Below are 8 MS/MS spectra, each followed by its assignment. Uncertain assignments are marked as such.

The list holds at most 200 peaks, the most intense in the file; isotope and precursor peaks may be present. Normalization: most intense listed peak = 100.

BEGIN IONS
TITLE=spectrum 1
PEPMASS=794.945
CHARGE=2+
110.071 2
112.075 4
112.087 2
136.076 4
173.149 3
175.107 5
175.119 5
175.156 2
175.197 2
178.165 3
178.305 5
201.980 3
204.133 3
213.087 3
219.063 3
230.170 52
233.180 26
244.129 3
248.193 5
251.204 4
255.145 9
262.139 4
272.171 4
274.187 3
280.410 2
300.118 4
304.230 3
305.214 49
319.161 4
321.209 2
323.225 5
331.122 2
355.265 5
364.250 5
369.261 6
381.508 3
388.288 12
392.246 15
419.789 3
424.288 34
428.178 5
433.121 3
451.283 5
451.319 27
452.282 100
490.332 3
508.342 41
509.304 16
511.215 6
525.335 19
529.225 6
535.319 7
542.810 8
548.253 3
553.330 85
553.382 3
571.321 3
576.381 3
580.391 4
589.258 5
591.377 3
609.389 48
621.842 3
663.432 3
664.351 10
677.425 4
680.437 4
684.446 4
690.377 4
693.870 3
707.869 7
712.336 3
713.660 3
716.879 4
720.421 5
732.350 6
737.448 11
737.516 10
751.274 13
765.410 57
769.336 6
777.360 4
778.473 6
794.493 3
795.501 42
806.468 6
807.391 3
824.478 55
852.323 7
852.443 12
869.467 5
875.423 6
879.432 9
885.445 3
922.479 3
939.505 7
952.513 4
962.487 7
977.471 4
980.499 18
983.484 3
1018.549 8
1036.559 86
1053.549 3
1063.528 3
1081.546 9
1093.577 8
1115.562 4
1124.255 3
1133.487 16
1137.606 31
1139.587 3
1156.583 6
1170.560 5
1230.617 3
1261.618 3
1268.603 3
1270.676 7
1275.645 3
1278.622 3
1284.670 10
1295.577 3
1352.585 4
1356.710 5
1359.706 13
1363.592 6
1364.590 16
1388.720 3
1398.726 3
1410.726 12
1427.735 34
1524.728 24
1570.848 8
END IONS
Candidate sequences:
1) [TMTpro]-FTPDSQTGK[TMTpro] (confidence 99%)
Modifications: a TMTpro tag on the N-terminus and a TMTpro tag on K9
Backbone bonds with an ion: 8 of 8
Protein's organism: Mus musculus
Matched peaks: {"213.09": "internal-PD", "300.12": "internal-PDS", "305.21": "tag ion", "331.12": "internal-DSQ", "424.29": "a1", "428.18": "internal-PDSQ", "451.32": "y1", "452.28": "b1", "490.33": "y2-18", "508.34": "y2", "525.34": "a2", "529.23": "internal-PDSQT", "535.32": "b2-18", "553.33": "b2", "591.38": "y3-18", "609.39": "y3", "720.42": "y4-17", "737.45": "y4", "765.41": "b4", "806.47": "y5-18", "824.48": "y5", "852.44": "b5", "922.48": "y6-17", "939.51": "y6", "962.49": "b6-18", "980.50": "b6", "1018.55": "y7-18", "1036.56": "y7", "1053.55": "a7", "1063.53": "b7-18", "1081.55": "b7", "1137.61": "y8"}

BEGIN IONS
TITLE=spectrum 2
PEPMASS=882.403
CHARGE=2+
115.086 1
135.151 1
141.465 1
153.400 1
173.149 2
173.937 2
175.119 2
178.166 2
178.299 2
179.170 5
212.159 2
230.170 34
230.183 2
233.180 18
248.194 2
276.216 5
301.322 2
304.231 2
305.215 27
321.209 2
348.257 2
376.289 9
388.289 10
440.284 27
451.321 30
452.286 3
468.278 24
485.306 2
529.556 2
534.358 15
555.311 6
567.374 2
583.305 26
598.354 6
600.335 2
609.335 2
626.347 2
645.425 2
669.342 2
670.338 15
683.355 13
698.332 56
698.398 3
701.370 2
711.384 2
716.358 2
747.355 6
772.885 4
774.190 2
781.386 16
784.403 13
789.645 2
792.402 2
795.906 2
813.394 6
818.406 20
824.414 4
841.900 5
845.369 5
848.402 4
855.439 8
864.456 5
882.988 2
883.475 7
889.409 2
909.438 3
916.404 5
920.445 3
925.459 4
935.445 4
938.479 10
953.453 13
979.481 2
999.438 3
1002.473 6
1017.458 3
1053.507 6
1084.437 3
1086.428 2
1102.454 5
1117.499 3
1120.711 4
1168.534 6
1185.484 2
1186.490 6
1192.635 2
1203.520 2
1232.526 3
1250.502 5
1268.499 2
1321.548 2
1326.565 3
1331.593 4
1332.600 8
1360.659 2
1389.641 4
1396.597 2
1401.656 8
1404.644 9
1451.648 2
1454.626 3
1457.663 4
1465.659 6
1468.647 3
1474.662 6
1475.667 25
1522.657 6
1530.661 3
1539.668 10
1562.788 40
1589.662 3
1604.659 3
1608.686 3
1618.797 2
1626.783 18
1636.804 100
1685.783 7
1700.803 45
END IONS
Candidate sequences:
1) [+304.2071]-YDDM[+15.9949]ATC[+45.9877]M[+15.9949]K[+304.2071] (confidence 90%)
Protein's organism: Mus musculus
Matched peaks: {"135.15": "tag reporter", "305.22": "tag ion", "440.28": "a1", "451.32": "y1", "468.28": "b1", "534.36": "y2-64", "555.31": "a2", "583.31": "b2", "598.35": "y2", "670.34": "a3", "683.36": "y3-64", "698.33": "b3", "747.36": "y3", "784.40": "y4-64", "845.37": "b4", "848.40": "y4", "855.44": "y5-64", "916.40": "b5", "953.45": "b6-64", "999.44": "b6-18", "1002.47": "y6-64", "1017.46": "b6", "1102.45": "b7-64", "1117.50": "y7-64", "1232.53": "y8-64"}

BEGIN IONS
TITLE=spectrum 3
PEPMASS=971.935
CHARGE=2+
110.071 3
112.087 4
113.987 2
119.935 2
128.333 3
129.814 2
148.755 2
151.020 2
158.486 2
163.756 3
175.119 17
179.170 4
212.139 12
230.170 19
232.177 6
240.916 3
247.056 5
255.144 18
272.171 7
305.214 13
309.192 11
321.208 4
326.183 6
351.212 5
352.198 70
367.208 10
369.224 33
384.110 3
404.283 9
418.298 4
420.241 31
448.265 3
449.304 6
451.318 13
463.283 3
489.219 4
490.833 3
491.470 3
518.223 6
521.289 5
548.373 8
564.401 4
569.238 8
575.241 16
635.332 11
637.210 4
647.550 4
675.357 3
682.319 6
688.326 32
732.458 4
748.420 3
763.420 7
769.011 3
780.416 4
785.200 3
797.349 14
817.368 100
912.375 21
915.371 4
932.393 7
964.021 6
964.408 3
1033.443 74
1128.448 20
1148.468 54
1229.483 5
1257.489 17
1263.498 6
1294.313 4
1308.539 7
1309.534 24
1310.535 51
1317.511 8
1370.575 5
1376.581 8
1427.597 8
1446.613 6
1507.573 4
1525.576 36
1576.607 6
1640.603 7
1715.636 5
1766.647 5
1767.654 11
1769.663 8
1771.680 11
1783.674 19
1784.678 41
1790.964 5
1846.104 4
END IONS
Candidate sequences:
1) [+304.2071]-NTDPGYNC[+45.9877]LPC[+45.9877]PPR (confidence 90%)
Protein's organism: Mus musculus
Matched peaks: {"112.09": "imm. R-17", "175.12": "y1", "255.14": "y2-17", "272.17": "y2", "305.21": "tag ion", "351.21": "y3-18", "352.20": "y3-17", "369.22": "y3", "518.22": "y4", "635.33": "b3", "1308.54": "y11", "1507.57": "y13-17"}

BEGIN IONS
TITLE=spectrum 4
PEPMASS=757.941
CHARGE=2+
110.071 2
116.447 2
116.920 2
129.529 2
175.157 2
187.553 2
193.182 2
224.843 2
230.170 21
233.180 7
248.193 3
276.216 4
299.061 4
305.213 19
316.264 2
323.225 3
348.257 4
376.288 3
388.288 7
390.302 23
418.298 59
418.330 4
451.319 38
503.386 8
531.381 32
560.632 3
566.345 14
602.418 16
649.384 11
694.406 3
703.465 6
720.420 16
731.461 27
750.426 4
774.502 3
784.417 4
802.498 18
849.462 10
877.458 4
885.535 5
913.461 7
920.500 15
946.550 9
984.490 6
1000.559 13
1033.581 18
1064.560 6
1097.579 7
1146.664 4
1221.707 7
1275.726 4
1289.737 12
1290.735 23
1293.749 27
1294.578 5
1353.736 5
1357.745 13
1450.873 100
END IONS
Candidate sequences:
1) [TMTpro]-LLAEMDSK[TMTpro] (confidence 70%)
2) [TMTpro]-LLAEMSDK[TMTpro] (confidence 25%)
Matched peaks for the first candidate: {"305.21": "tag ion", "390.30": "a1", "418.30": "b1", "451.32": "y1", "503.39": "a2", "531.38": "b2", "602.42": "b3", "703.47": "a4", "731.46": "b4", "784.42": "y4", "913.46": "y5", "984.49": "y6", "1064.56": "b7", "1097.58": "y7"}

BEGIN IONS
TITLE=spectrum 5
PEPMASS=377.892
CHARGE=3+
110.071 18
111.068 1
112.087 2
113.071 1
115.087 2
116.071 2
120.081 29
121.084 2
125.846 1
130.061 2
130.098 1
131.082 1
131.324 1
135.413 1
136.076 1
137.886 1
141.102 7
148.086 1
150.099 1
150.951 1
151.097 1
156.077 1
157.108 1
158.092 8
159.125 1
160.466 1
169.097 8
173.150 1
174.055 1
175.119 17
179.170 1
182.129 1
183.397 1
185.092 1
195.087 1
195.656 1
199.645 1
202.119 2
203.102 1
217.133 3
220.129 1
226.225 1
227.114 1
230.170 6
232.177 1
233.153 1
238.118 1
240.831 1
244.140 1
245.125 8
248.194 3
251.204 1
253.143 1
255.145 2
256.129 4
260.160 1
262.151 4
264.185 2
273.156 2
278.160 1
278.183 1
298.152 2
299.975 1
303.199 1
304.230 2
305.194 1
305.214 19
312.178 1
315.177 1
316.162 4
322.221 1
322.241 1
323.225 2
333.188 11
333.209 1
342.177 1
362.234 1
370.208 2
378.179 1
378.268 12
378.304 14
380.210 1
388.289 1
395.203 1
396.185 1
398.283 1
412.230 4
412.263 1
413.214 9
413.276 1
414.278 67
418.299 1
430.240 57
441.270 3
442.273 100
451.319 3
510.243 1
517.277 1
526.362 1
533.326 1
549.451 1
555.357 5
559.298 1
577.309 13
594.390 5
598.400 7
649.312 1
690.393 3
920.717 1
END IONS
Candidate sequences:
1) [TMTpro]-HIFPASR (confidence 99%)
Modifications: a TMTpro tag on the N-terminus
Backbone bonds with an ion: 6 of 6
Matched peaks: {"110.07": "imm. H", "112.09": "imm. R-17", "120.08": "imm. F", "121.08": "imm. F M+1", "141.10": "internal-PA-28", "157.11": "y1-18", "158.09": "y1-17", "169.10": "internal-PA", "175.12": "y1", "238.12": "internal-PAS-18", "244.14": "y2-18", "245.13": "y2-17", "256.13": "internal-PAS", "262.15": "y2", "278.18": "b2^2", "305.21": "tag ion", "315.18": "y3-18", "316.16": "y3-17", "333.19": "y3", "412.23": "y4-18", "413.21": "y4-17", "414.28": "a1", "430.24": "y4", "442.27": "b1", "555.36": "b2", "559.30": "y5-18", "577.31": "y5", "690.39": "y6"}

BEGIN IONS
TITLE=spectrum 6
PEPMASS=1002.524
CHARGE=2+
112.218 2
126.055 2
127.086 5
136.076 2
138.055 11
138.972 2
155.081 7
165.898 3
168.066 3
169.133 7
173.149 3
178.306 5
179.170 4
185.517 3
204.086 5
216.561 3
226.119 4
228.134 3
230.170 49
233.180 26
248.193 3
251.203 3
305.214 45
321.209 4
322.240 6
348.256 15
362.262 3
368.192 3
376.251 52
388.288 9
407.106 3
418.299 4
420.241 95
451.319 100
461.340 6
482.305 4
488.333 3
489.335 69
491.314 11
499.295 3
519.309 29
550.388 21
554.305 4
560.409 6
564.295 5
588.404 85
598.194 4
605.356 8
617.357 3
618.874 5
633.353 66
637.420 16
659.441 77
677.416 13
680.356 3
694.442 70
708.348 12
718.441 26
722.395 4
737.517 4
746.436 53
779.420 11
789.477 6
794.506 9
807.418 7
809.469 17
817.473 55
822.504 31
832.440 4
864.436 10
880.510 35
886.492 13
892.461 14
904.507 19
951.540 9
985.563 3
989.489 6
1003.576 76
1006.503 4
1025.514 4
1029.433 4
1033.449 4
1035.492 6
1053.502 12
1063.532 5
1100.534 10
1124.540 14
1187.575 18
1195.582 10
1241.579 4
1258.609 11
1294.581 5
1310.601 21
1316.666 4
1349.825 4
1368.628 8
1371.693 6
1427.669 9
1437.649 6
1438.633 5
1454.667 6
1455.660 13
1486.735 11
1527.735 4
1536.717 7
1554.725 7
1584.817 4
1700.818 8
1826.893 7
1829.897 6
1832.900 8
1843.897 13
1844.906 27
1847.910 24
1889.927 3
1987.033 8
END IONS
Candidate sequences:
1) [+304.2071]-DVNLASC[+45.9877]AADGSVK[+304.2071] (confidence 90%)
Protein's organism: Mus musculus
Matched peaks: {"228.13": "internal-NL", "305.21": "tag ion", "407.11": "internal-C[+45.9877]AAD", "420.24": "b1", "451.32": "y1", "491.31": "a2", "519.31": "b2", "550.39": "y2", "605.36": "a3", "633.35": "b3", "637.42": "y3", "677.42": "y4-17", "694.44": "y4", "718.44": "a4", "746.44": "b4", "789.48": "a5", "809.47": "y5", "817.47": "b5", "880.51": "y6", "886.49": "b6-18", "904.51": "b6", "951.54": "y7", "1025.51": "a7", "1035.49": "b7-18", "1053.50": "b7", "1100.53": "y8", "1124.54": "b8", "1187.58": "y9", "1195.58": "b9", "1241.58": "y10-17", "1258.61": "y10", "1310.60": "b10", "1371.69": "y11", "1454.67": "b12", "1584.82": "y13"}

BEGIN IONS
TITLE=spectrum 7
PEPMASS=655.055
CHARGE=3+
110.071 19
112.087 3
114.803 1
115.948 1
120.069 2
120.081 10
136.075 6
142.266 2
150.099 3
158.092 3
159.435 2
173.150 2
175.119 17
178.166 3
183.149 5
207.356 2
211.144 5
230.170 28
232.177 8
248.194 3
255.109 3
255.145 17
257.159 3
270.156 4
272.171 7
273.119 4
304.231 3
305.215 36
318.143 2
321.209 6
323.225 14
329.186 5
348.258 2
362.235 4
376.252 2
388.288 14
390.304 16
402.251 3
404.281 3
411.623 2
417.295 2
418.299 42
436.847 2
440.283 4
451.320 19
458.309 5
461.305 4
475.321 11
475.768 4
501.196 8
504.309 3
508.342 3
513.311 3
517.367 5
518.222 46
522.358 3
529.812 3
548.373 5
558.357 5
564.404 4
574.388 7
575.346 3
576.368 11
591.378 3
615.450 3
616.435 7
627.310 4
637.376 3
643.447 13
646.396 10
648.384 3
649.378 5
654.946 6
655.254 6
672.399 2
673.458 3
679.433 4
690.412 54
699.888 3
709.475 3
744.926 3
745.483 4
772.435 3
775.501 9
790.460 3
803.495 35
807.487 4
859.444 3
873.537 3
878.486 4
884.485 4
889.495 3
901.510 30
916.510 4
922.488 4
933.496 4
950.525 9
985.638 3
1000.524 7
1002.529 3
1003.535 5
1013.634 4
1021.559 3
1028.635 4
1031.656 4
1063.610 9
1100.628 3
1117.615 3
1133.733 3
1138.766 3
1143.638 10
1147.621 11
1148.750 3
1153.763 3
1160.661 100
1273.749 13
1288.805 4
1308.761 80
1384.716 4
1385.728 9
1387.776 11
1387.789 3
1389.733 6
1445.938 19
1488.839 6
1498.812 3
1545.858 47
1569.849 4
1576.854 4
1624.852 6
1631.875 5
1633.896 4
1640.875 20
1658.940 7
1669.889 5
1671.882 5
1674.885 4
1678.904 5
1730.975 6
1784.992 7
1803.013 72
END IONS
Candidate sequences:
1) [+304.2071]-IGTNLPLK[+304.2071]PC[+45.9877]PR (confidence 90%)
Protein's organism: Mus musculus
Matched peaks: {"112.09": "imm. R-17", "158.09": "y1-17", "175.12": "y1", "183.15": "internal-LP-28", "211.14": "internal-LP", "255.11": "internal-GTN-18", "255.15": "y2-17", "272.17": "y2", "273.12": "internal-GTN", "305.22": "tag ion", "390.30": "a1", "418.30": "b1", "475.32": "b2", "475.77": "y5^2", "501.20": "y4-17", "518.22": "y4", "548.37": "a3", "558.36": "b3-18", "576.37": "b3", "637.38": "y8^2", "643.45": "internal-PLK[+304.2071]", "649.38": "precursor-17^3", "672.40": "b4-18", "690.41": "b4", "744.93": "y10^2", "775.50": "a5", "803.50": "b5", "889.50": "internal-PLK[+304.2071]PC[+45.9877]", "933.50": "y5-17", "950.53": "y5", "985.64": "a7", "1013.63": "b7", "1063.61": "y6", "1143.64": "y7-17", "1160.66": "y7", "1273.75": "y8", "1387.79": "y9", "1445.94": "b8", "1488.84": "y10", "1545.86": "y11"}

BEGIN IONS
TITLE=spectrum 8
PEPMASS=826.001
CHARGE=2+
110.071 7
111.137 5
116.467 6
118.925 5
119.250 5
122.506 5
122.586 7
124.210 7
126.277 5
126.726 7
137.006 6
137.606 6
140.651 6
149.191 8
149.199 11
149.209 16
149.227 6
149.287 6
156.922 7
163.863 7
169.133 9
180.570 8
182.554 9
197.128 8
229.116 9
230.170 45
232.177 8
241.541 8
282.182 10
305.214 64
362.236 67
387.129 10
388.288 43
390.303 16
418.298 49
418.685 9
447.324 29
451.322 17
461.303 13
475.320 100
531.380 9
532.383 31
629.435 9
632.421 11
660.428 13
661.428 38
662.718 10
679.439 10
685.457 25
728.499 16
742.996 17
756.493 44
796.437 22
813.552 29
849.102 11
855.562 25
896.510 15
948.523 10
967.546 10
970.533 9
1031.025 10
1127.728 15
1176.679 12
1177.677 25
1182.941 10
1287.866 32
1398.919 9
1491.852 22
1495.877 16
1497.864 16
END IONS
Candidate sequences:
1) [+304.2071]-GLPLAVK[+304.2071]PVC[+45.9877] (confidence 90%)
Protein's organism: Mus musculus
Matched peaks: {"282.18": "internal-PLA", "305.21": "tag ion", "362.24": "b1", "447.32": "a2", "475.32": "b2", "629.44": "internal-VK[+304.2071]P", "685.46": "b4", "728.50": "a5", "756.49": "b5", "796.44": "y4", "813.55": "internal-PLAVK[+304.2071]", "855.56": "b6", "1176.68": "y8", "1287.87": "b7"}

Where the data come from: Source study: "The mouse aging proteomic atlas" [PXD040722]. The sample is from Mus musculus. Digestion protease: trypsin. Run on Orbitrap Fusion Lumos.